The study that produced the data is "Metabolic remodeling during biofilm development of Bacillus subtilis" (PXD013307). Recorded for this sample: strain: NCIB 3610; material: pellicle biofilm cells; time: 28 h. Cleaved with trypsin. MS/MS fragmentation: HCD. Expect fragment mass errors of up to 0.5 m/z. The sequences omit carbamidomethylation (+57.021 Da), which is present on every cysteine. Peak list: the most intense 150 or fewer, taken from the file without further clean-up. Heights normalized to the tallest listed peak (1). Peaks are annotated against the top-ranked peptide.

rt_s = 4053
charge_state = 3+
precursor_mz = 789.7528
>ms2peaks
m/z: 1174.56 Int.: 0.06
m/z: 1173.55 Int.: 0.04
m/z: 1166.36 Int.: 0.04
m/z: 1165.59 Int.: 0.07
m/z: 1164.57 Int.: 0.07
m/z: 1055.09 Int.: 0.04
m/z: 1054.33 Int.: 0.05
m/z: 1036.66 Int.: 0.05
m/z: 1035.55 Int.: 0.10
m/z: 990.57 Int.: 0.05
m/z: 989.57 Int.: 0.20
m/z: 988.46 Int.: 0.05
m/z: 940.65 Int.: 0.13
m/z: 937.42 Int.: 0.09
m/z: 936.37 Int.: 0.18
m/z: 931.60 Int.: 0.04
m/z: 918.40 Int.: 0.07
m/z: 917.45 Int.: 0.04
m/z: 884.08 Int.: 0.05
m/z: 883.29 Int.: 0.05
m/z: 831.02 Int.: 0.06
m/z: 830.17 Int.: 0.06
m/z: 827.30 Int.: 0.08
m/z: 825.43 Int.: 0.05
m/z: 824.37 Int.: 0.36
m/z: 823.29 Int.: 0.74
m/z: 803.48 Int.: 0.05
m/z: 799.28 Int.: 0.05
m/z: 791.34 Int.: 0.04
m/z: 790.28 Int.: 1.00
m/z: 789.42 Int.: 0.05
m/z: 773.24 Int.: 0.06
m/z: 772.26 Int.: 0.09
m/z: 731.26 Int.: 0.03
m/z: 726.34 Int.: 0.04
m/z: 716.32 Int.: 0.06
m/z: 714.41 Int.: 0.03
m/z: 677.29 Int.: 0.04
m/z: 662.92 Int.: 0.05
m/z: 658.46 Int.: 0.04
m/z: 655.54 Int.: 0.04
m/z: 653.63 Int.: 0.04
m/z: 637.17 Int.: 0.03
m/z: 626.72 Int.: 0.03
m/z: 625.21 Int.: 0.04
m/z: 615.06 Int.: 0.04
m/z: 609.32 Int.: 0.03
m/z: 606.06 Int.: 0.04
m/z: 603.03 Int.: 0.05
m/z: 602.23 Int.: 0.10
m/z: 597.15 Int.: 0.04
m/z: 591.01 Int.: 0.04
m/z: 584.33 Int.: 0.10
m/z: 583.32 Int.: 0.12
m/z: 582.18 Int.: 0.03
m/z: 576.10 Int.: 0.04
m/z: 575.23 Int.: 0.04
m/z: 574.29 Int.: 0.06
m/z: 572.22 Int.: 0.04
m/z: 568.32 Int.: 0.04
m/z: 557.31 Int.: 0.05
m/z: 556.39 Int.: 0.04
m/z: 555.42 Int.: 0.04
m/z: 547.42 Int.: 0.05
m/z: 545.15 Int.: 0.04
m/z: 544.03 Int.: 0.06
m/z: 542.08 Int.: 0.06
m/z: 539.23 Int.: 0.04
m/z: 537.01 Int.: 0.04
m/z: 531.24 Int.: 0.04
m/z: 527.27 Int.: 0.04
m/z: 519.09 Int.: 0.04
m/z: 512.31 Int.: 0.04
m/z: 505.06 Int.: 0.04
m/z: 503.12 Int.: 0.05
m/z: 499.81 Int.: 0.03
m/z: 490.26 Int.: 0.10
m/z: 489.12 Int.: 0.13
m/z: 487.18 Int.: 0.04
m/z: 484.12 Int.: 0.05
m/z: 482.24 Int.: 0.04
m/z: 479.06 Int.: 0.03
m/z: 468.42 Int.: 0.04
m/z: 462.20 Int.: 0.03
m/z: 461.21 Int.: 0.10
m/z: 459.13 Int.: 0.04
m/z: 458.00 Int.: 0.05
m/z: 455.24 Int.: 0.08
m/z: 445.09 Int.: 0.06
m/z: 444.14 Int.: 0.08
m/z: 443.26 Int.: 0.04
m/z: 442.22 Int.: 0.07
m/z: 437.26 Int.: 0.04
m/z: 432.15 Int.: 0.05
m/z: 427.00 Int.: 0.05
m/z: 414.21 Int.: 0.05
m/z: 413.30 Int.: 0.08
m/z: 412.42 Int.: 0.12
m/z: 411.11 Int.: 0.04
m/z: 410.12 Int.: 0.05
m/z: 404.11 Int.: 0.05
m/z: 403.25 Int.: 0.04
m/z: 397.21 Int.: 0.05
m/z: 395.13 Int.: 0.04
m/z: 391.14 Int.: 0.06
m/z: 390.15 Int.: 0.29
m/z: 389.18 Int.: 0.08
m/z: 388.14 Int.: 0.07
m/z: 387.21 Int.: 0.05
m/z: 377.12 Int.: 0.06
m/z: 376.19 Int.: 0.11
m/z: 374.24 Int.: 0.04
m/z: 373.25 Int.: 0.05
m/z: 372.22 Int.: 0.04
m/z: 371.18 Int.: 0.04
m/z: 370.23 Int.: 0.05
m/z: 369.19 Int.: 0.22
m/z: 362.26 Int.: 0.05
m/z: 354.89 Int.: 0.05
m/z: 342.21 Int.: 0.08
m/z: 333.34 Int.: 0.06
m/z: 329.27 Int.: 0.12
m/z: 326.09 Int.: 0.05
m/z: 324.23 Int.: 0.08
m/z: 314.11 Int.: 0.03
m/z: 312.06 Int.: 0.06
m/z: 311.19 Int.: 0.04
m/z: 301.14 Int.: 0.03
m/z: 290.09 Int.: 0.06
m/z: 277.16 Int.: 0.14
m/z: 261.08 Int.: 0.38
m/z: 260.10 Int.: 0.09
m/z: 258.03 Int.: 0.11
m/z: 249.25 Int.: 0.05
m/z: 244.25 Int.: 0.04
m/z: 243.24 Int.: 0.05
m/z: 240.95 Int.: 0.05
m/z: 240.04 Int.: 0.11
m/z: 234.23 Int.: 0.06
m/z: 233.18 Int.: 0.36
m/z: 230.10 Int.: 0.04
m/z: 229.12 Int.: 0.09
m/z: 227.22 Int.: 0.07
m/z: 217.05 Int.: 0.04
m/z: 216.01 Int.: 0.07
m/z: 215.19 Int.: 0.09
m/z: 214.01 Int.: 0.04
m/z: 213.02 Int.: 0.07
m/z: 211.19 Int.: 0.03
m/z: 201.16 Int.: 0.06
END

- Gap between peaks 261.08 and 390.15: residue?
  The gap amounts to 129.07; the matching residue is glutamate (E) at residue mass 129.04.

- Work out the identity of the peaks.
  312.06 [y2 +HR], 369.19 [y3 +G], 484.12 [y4 +D], 597.15 [y5 +L], 726.34 [y6 +E], 823.29 [y7 +P], 936.37 [y8 +L], 1035.55 [y9 +V], 1164.57 [y10 +E], 827.30 [y14²⁺], 989.57 [y17²⁺ +VLI], 261.08 [b2 +IF], 390.15 [b3 +E], 489.12 [b4 +V], 602.23 [b5 +L], 918.40 [y8-H2O], 233.18 [a2], 461.21 [a4], 370.23 [y3 iso1], 391.14 [b3 iso1], 824.37 [y7 iso1], 937.42 [y8 iso1], 1036.66 [y9 iso1]

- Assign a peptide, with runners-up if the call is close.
  IFEVLITNICEVLPELDGHR
Confidence: 99%

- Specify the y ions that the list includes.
  y2, y3, y4, y5, y6, y7, y8, y9, y10, y14 and y17.